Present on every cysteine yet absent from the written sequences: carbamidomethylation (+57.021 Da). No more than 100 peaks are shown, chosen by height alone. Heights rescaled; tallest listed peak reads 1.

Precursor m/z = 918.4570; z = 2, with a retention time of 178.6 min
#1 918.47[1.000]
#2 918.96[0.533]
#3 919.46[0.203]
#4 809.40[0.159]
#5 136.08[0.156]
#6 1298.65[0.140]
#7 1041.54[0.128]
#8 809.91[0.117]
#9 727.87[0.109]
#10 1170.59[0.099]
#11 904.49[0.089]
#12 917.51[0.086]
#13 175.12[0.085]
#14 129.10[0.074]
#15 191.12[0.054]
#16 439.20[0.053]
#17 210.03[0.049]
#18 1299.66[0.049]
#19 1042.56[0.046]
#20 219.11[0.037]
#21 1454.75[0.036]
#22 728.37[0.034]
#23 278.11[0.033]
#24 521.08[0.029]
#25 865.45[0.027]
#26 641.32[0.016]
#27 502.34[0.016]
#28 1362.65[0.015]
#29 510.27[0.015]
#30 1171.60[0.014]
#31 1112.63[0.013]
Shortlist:
1. AFYGVQEHCLETLLR	firm, 99%
Modified residues: only the fixed ones
Chemical formula: C82H126N22O24S
Monoisotopic mass: 1834.9036 Da
Bond coverage: 9 of 14
Protein: SAM-dependent methyltransferase (PP_5469, A0A140FW18)
Species: Pseudomonas putida
Measured neutral mass: 1834.899 Da
Stretches of unproven order: A1-F2, C9-E11, T12-L14
Fragment annotation: immonium Y = 136.08, y_1 = 175.12, a_2 = 191.12, b_2 = 219.11, b_4 = 439.20, y_4 = 502.34, y_10-17^2+ = 641.32, y_12^2+ = 727.87, y_12^2+ isotope = 728.37, y_13^2+ = 809.40, y_13^2+ isotope = 809.91, y_7 = 904.49, y_8 = 1041.54, y_9 = 1170.59, y_9 isotope = 1171.60, y_10 = 1298.65, y_10 isotope = 1299.66, y_12 = 1454.75

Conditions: The sample analysed here came from Pseudomonas putida KT2440. Sample details: strain: PaW85 (KT2440 isogenic); material: whole cells; genotype: truA deletion; medium: M9 glucose + casamino acids; time: mid-log phase. The protease here was trypsin. What were the spectra measured on? LTQ Orbitrap XL.